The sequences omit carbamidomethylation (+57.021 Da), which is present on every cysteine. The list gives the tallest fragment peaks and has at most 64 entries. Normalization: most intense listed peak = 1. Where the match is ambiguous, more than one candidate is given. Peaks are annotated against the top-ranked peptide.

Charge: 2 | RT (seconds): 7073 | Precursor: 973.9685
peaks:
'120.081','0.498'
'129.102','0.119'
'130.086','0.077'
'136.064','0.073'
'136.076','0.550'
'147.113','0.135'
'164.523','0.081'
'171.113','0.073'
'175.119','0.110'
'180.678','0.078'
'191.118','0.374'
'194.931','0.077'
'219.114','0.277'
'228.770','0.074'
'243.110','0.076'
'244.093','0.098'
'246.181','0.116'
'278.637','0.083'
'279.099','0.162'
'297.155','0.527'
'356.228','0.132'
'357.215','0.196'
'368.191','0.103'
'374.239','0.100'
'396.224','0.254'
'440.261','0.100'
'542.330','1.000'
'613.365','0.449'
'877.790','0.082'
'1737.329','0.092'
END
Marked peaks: 120.081 -> immonium F | 129.102 -> y1-H2O+ | 130.086 -> y1-NH3+ | 136.076 -> immonium Y | 147.113 -> y1+ | 191.118 -> a2+ | 219.114 -> b2+ | 243.110 -> int(QN) | 244.093 -> int(DQ) | 246.181 -> y2+ | 279.099 -> int(YD) | 297.155 -> int(PAQ) | 356.228 -> y3-H2O+ | 357.215 -> y3-NH3+ | 368.191 -> int(APAQ) | 374.239 -> y3+ | 396.224 -> int(PAQV) | 542.330 -> y5+ | 613.365 -> y6+
Possible identities: {"AFYDQNTSM[Oxidation]FIAPAQVK": "very likely, 90%"}
Modified residues: oxidation on M9 | Chemical formula: C88H131N21O27S | Monoisotopic mass: 1945.9244 Da | Cleavages seen: 6 of 16 | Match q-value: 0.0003 | Precursor neutral mass: 1945.922 Da

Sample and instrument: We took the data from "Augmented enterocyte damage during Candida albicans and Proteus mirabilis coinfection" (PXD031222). Species listed for the study: Candida albicans and Proteus mirabilis HI4320. For digestion, trypsin was used. The mass spectrometer was Q Exactive HF.